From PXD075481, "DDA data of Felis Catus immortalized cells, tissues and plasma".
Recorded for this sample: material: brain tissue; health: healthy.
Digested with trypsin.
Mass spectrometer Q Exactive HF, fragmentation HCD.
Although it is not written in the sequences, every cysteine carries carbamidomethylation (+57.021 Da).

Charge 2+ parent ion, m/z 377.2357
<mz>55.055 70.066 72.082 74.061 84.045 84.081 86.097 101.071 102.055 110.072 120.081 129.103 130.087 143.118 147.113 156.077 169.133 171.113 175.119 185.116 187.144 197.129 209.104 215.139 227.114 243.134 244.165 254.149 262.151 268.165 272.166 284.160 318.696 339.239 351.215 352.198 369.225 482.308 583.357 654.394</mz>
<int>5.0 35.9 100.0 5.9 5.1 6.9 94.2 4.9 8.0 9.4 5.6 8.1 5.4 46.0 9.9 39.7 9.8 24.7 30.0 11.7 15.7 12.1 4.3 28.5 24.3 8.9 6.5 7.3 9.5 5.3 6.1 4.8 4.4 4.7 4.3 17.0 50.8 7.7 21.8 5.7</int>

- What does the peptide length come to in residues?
  It has 7 residues.

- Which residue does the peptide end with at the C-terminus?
  R = arginine.

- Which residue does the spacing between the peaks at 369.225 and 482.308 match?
  Gap of 113.083 observed, consistent with residue mass 113.084 for leucine or isoleucine (L/I).

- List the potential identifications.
  1. VATLPPR 99%

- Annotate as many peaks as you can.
  70.066 (imm(P)); 72.082 (imm(V)); 74.061 (imm(T)); 86.097 (imm(L/I)); 143.118 (a2); 171.113 (b2); 175.119 (y1); 187.144 (int. TL-CO); 197.129 (int. TL-H2O); 215.139 (int. TL); 244.165 (a3); 254.149 (b3-H2O); 318.696 (y6-H2O++); 351.215 (y3-H2O); 352.198 (y3-NH3); 369.225 (y3); 482.308 (y4); 583.357 (y5); 654.394 (y6)

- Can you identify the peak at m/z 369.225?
  The identity of the m/z 369.225 peak is y3: the last 3 residues (PPR), charge 1+.